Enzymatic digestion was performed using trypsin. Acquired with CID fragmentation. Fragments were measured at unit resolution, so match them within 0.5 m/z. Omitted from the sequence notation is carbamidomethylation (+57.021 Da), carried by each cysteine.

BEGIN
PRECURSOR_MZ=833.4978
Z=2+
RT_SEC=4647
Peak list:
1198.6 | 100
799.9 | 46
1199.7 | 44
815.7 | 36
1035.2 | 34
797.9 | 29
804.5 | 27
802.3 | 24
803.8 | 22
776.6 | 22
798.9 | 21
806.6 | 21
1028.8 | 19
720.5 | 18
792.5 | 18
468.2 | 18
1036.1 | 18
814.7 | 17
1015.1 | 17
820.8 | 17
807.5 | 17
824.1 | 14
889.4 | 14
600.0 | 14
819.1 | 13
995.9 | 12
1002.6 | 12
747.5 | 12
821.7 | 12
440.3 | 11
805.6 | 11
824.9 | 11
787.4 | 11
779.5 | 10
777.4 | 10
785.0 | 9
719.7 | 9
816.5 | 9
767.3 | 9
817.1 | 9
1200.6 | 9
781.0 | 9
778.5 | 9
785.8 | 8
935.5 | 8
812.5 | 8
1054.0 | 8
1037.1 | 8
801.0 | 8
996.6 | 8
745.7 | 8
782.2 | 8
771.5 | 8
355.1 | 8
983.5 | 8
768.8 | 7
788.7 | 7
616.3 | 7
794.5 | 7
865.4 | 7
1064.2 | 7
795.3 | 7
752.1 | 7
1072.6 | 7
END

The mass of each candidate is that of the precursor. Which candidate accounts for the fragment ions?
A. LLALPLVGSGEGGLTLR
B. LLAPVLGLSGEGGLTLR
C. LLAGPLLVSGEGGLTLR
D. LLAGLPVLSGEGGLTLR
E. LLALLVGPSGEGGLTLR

Option D.

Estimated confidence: high
Interpreted peaks: b4 355.1; a5 440.3; b5 468.2; y12^2+ 600.0; y6 616.3; y15^2+ 720.5; y8 802.3; y9 889.4; y10 1002.6; y12 1198.6; y12 iso1 1199.7